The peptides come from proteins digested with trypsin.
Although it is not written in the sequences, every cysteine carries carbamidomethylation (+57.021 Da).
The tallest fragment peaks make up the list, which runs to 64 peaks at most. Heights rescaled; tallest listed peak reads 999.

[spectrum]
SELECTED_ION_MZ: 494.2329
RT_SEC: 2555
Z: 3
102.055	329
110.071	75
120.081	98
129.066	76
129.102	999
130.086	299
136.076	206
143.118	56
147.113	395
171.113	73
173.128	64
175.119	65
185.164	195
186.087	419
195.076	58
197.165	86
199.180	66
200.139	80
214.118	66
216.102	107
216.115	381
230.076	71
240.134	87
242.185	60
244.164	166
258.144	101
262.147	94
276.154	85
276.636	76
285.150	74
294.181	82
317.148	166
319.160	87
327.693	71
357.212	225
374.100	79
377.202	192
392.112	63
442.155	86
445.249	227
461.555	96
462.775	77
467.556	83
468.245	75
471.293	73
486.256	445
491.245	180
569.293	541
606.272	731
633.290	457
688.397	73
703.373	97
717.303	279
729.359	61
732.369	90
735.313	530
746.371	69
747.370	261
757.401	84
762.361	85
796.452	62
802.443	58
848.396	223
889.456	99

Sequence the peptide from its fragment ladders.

Since the precursor at m/z 494.2329 has charge 3+, its neutral mass is 1479.677 Da.

y fragments, read from the C-terminus, starting with one water and one proton (19.018):
y1 147.113: +128.095 = K
y2 276.154: +129.041 = E
y3 377.202: +101.048 = T
y4 491.245: +114.043 = N
y5 606.272: +115.027 = D
y6 735.313: +129.041 = E
y7 848.396: +113.083 = L/I
Between the last y ion and the whole peptide (MH+): 632.29 = residues left unassigned

Here is the b series, read from the N-terminus and starting from a proton (1.007):
b2 242.185: +241.178 = tentatively K + L/I, order unknown
b3 357.212: +115.027 = D
b4 486.256: +129.044 = E
b5 633.290: +147.034 = M(+15.99)
b6 746.371: +113.081 = L/I

That gives (241.178 Da)DEM(ox)LEDNTEK; these steps do not settle the rest. Each L may be isoleucine.

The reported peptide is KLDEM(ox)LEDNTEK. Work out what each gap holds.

The gap of 241.178 is KL, calculated 241.179.
The peptide's calculated mass is 1479.676 Da.

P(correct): 0.99
Peaks accounted for:
ion	m/z
E immonium	102.055
y1-H2O	129.102
y1-NH3	130.086
y1	147.113
int DN	230.076
b2	242.185
y2-H2O	258.144
y2	276.154
b5++	317.148
b3	357.212
int DEM(ox)-H2O	374.100
y3	377.202
int DEM(ox)	392.112
b4-H2O	468.245
b4	486.256
y4	491.245
b5-CH4SO	569.293
y5	606.272
b5	633.290
y6-H2O	717.303
y6	735.313
b6	746.371
y7	848.396